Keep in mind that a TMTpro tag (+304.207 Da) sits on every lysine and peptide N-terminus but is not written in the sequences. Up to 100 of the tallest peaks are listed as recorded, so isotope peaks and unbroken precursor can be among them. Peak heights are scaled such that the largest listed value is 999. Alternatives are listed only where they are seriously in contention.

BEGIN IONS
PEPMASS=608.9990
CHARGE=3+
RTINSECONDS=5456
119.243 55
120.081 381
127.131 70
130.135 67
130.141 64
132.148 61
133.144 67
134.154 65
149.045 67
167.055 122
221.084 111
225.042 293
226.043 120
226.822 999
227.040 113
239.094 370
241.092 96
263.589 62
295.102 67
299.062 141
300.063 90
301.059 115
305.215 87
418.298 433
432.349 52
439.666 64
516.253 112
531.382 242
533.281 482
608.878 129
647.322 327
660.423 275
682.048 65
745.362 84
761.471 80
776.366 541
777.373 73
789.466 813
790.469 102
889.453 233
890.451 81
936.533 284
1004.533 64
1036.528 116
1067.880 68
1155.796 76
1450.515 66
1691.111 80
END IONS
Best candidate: LIEEFLENPNFR
Reliability: 99%
Other candidates: none found
Mass error: +0.5 ppm; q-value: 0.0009; Protein: 23S rRNA methyltransferase (Bd1632, Q6MMJ6); Position in protein: 37-48
Peak labels:
- 120.081: immonium F
- 127.131: reporter
- 130.135: reporter
- 130.141: reporter
- 132.148: reporter
- 133.144: reporter
- 134.154: reporter
- 305.215: tag ion
- 418.298: b1
- 516.253: y4-NH3
- 531.382: b2
- 533.281: y4
- 647.322: y5
- 660.423: b3
- 761.471: a4
- 776.366: y6
- 777.373: y6 13C
- 789.466: b4
- 790.469: b4 13C
- 889.453: y7
- 890.451: y7 13C
- 936.533: b5
- 1036.528: y8

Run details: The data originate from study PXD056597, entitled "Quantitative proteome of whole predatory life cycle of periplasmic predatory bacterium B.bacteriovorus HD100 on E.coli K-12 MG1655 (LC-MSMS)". The sample is from Bdellovibrio bacteriovorus HD100. Experimental condition: strain: HD100 and K-12 MG1655; material: cell pellet; genotype: wild type; medium: Ca/HEPES buffer. Digest: trypsin. Spectra were acquired on Orbitrap Fusion Lumos.